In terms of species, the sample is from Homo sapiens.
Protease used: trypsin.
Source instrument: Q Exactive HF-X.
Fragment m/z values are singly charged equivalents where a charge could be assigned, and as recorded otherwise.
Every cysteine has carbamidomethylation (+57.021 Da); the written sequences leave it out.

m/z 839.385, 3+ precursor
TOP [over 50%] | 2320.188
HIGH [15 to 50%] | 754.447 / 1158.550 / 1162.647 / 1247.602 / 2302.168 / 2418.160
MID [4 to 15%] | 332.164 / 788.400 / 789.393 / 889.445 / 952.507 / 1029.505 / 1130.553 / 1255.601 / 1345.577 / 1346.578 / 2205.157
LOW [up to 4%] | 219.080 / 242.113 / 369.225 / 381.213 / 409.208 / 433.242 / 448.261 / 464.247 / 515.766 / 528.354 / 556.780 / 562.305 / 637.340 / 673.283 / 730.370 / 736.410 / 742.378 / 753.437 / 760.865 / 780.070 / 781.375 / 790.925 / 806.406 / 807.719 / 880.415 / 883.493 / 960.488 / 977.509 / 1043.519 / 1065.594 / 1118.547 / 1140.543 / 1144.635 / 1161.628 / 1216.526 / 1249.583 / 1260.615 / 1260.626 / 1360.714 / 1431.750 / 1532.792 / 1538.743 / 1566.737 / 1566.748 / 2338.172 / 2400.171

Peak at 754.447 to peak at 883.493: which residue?
Observed 129.046, residue mass 129.043, matched to glutamate (E).

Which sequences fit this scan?
DGLR(+6)NPETAS(ph)EPLS(ph)EPESQR(+6)K(+4)
Estimated confidence: very high

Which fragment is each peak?
y10-H3PO4 at 1162.647; b11-H3PO4 at 1158.550; y6 at 754.447; y8-H3PO4 at 952.507; b12-H3PO4 at 1255.601; b8 at 889.445; b7 at 788.400; b10-H3PO4 at 1029.505; y9-H3PO4 at 1065.594; b9 at 960.488; y10 at 1260.626; b5 at 562.305; y4 at 528.354; y7 at 883.493; b4 at 448.261; y7-H2O++ at 433.242; y15-H3PO4++ at 880.415

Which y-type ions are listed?
y4, y6, y7 and y10.

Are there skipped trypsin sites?
No missed sites.

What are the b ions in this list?
b4, b5, b7, b8 and b9.

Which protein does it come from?
Mitoguardin 2 (MIGA2, Q7L4E1), residues 211 to 231.